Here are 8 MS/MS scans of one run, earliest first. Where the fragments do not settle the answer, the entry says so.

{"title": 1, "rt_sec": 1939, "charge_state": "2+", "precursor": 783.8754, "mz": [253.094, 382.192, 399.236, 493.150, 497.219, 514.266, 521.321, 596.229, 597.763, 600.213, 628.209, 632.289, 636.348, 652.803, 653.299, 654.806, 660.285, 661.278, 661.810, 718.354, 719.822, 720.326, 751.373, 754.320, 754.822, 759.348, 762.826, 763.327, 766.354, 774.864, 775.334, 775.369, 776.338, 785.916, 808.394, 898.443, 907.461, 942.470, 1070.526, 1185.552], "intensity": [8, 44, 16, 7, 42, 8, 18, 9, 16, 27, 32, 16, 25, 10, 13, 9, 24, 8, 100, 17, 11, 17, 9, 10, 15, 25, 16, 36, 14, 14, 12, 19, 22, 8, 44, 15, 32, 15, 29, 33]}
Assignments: 521.321: y(4); 636.348: y(5) +D; 751.373: y(6) +D; 808.394: y(7) +G; 907.461: y(8) +V; 1070.526: y(9) +Y; 1185.552: y(10) +D; 661.810: y(11)²⁺ +H; 718.354: y(12)²⁺ +L; 382.192: b(3) +MLH; 497.219: b(4) +D; 660.285: b(5) +Y; 759.348: b(6) +V; 652.803: y(11)-H2O²⁺; 653.299: y(11)-NH3²⁺; 632.289: a(5); 774.864: parent-H2O²⁺; 775.369: parent-NH3²⁺; 253.094: internal-HD
Suggested sequence: MLHDYVGDDAFRK
P(correct): 75%
Measured neutral mass: 1565.736 Da

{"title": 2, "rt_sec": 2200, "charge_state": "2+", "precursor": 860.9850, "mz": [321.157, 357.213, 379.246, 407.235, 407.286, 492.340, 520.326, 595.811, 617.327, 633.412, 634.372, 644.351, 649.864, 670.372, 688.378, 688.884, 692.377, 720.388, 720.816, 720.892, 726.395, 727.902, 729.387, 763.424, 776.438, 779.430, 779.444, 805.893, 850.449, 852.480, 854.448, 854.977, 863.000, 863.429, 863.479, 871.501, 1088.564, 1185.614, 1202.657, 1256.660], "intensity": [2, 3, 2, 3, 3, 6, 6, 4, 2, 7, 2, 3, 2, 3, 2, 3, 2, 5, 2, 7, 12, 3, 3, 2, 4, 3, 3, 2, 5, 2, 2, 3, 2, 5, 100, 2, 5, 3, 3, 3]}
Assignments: no assignments
Suggested sequence: no confident match
Measured neutral mass: 1719.955 Da

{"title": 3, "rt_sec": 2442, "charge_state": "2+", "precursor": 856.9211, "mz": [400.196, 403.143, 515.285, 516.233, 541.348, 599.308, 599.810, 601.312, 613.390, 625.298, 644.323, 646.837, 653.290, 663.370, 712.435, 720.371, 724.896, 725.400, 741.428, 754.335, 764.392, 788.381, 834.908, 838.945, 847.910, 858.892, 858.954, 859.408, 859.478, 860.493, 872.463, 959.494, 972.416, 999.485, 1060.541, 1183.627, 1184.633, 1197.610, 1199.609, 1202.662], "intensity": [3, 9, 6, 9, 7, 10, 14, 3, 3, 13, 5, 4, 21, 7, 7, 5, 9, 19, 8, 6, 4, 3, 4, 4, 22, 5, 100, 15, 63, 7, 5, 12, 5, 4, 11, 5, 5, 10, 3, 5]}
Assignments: no assignments
Suggested sequence: unknown
Measured neutral mass: 1711.828 Da

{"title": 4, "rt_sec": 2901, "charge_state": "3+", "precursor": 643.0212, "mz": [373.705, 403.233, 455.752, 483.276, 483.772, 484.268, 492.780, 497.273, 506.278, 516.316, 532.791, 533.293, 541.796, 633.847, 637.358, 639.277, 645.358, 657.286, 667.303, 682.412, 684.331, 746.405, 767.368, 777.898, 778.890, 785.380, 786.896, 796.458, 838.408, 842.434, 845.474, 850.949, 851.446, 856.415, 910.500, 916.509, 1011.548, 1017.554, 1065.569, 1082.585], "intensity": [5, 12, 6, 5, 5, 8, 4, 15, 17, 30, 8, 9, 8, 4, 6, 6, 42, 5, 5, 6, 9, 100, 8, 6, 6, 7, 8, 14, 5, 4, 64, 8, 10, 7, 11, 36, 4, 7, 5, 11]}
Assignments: 516.316: y(4); 645.358: y(5) +E; 746.405: y(6) +T; 373.705: y(6)²⁺; 845.474: y(7) +V; 916.509: y(8) +A; 1017.554: y(9) +T; 786.896: y(14)²⁺; 682.412: b(6); 796.458: b(7) +N; 910.500: b(8) +N; 455.752: b(8)²⁺; 1011.548: b(9) +T; 506.278: b(9)²⁺; 1082.585: b(10) +A; 541.796: b(10)²⁺; 777.898: y(14)-H2O²⁺; 497.273: b(9)-H2O²⁺; 532.791: b(10)-H2O²⁺; 657.286: internal-PTENNT; 533.293: b(10)-H2O²⁺ isotope
Suggested sequence: LVK(me)PTENNTAVTEVID(me)R
P(correct): 45%
Alternatives: LVKPTE(me)NNTAVTEVID(me)R, probability 25%; LVK(me)PTENNTAVTE(me)VIDR, probability 5%
Measured neutral mass: 1926.042 Da

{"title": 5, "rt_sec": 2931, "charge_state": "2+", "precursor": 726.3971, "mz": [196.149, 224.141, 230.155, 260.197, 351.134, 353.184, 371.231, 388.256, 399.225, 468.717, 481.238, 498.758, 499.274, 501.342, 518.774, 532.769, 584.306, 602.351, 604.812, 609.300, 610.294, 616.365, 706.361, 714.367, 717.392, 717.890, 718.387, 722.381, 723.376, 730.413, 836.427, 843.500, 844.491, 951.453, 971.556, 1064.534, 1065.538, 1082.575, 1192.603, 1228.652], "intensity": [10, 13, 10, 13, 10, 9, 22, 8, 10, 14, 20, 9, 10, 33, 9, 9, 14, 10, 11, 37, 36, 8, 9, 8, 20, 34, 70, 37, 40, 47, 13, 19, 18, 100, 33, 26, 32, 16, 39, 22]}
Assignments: 260.197: y(2) +IK; 388.256: y(3) +Q; 501.342: y(4) +L; 616.365: y(5) +D; 730.413: y(6) +N; 843.500: y(7) +L; 971.556: y(8) +Q; 353.184: b(3) +QLE(-h2o); 481.238: b(4) +Q; 609.300: b(5) +Q; 722.381: b(6) +L; 836.427: b(7) +N; 951.453: b(8) +D; 1064.534: b(9) +L; 1192.603: b(10) +Q; 371.231: y(3)-NH3; 1082.575: y(9)-NH3; 224.141: b(2)-H2O; 717.392: parent-H2O²⁺; 717.890: parent-NH3²⁺; 1065.538: b(9) isotope
Suggested sequence: QLE(-h2o)QQLNDLQIK
P(correct): 25%
Alternatives: QLE(-h2o)QQLNDIQIK, probability 25%
Measured neutral mass: 1450.780 Da

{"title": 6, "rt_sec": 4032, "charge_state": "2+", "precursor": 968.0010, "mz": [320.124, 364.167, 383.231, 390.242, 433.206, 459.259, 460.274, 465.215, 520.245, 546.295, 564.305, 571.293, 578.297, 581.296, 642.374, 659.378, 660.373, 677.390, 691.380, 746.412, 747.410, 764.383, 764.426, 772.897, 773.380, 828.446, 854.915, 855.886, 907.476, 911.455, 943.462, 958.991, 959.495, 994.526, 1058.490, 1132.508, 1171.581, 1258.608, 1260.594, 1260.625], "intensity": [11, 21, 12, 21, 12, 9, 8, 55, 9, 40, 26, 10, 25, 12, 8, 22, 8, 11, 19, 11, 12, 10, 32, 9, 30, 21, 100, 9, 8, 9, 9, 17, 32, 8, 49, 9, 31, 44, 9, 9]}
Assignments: 465.215: y(4); 578.297: y(5) +L; 691.380: y(6) +L; 828.446: y(7) +H; 943.462: y(8) +D; 1058.490: y(9) +D; 1171.581: y(10) +I; 1258.608: y(11) +S; 773.380: y(14)²⁺ +SSL; 854.915: y(15)²⁺ +Y; 911.455: y(16)²⁺ +L; 390.242: b(3) +ILY; 564.305: b(5) +SS; 677.390: b(6) +L; 764.426: b(7) +S; 764.383: y(14)-H2O²⁺; 459.259: b(4)-H2O; 546.295: b(5)-H2O; 659.378: b(6)-H2O; 746.412: b(7)-H2O; 958.991: parent-H2O²⁺; 959.495: parent-NH3²⁺
Suggested sequence: ILYSSLSIDDHLLSC(pam)GK
P(correct): 70%
Measured neutral mass: 1933.987 Da

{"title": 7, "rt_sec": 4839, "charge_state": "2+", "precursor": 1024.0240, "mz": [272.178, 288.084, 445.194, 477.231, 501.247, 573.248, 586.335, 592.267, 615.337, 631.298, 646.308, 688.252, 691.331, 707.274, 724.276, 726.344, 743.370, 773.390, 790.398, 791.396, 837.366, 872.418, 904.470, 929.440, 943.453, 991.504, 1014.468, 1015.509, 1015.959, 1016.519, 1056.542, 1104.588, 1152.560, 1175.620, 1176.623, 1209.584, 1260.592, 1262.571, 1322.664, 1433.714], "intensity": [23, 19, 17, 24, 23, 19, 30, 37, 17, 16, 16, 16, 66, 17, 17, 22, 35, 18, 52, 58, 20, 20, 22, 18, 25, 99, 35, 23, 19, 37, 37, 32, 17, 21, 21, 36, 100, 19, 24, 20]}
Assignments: no assignments
Suggested sequence: no confident match
Measured neutral mass: 2046.033 Da

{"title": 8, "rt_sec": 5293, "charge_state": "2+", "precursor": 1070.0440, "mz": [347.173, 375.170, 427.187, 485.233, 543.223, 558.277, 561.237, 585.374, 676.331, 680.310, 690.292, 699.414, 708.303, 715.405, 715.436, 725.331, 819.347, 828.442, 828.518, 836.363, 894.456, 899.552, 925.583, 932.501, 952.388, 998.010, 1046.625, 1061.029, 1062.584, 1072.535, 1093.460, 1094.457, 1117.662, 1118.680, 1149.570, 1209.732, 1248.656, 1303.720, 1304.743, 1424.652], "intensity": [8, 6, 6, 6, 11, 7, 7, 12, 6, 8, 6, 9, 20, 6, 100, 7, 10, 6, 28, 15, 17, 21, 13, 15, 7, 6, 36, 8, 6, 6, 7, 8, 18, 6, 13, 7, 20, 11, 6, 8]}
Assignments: 715.436: y(7); 828.518: y(8) +L; 899.552: y(9) +A; 1046.625: y(10) +F; 1117.662: y(11) +A; 1303.720: y(13) +DA; 932.501: y(18)²⁺; 998.010: y(19)²⁺ +M; 375.170: b(4); 561.237: b(6) +GE; 708.303: b(7) +F; 836.363: b(8) +Q; 1093.460: b(11) +DAA; 1424.652: b(14) +FAL; 543.223: b(6)-H2O; 690.292: b(7)-H2O; 347.173: a(4); 680.310: a(7); 1061.029: parent-H2O²⁺; 1094.457: b(11) isotope
Suggested sequence: GSMVGEFQDAAFALPVSTLAK
P(correct): 99%
Elemental formula: C96H151N23O30S | Calculated monoisotopic mass: 2138.0718 Da | Explained intensity: 66% | Measured neutral mass: 2138.073 Da

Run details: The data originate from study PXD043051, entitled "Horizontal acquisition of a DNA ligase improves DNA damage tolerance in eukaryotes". Sampled organism(s): Adineta vaga. Sample conditions: material: whole animal soluble protein extract. The digestion used trypsin. Note that the instrument was timsTOF Pro.